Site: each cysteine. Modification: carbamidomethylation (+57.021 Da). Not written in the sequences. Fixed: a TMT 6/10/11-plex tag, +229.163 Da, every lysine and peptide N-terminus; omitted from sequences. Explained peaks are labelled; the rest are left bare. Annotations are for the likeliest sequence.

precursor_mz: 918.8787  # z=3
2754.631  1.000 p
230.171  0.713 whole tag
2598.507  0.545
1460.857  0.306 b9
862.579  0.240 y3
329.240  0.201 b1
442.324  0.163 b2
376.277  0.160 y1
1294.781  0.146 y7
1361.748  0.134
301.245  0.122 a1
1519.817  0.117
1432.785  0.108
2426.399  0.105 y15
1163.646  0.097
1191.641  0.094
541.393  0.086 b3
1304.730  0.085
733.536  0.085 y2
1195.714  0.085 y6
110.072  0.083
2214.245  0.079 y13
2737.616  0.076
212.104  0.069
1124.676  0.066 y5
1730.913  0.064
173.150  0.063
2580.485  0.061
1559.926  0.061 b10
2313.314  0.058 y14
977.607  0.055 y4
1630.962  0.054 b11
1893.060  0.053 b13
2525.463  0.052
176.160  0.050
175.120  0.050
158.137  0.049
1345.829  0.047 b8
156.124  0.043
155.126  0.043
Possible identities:
1. VLVGKNFEDVAFDEKK (0.99)
Modified residues: only the fixed ones
Molecular formula: C116[13C]16H212N24[15N]4O34
Precursor error: +0.1 ppm
Share of listed intensity explained: 67%
Cleavages seen: 11 of 15
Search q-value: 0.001
Protein match: Protein disulfide-isomerase (P4HB, P07237)
Location: 371-386
Organism: Homo sapiens
Neutral mass: 2753.614 Da
Order not shown by the fragments: G4-E8

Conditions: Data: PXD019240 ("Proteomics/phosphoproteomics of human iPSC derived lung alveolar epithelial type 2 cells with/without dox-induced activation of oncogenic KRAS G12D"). Sample from Homo sapiens. Sample details: strain: iPSC line with NKX2-1 GFP and SFTPC tdTomato reporters; material: iPSC-derived alveolar epithelial type 2 cells; genotype: doxycycline-inducible KRAS G12D in AAVS1; extract: whole proteome; tmt mix: doxycycline vs vehicle. For digestion, trypsin was used. Recorded on Q Exactive HF-X. Processing: isotope clusters collapsed and converted to charge 1; other peaks left as measured.